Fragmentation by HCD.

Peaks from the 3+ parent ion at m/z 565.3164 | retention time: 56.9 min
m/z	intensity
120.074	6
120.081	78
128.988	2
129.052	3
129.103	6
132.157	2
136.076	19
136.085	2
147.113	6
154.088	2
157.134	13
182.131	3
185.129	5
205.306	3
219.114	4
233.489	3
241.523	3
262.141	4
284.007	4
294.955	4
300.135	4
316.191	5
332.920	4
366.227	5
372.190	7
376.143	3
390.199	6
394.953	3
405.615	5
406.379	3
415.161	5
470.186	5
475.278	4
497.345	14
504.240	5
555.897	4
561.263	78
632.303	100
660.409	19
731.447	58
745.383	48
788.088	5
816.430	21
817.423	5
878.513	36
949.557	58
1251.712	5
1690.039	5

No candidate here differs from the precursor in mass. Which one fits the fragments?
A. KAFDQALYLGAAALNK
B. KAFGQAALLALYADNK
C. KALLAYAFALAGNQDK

The answer is C. Matched b and y ions: 1 for A, 1 for B and 15 for C.

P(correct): 0.99
Explained peaks:
imm. F	120.081
y1-H2O	129.103
imm. Y	136.076
y1	147.113
internal AL-CO	157.134
b2-H2O	182.131
internal AL	185.129
internal AF	219.114
y2	262.141
b7++	366.227
y3-H2O	372.190
y3	390.199
internal GNQD	415.161
b9++	475.278
b5	497.345
y4	504.240
y5	561.263
y6	632.303
b6	660.409
b7	731.447
y7	745.383
y8	816.430
b8	878.513
b9	949.557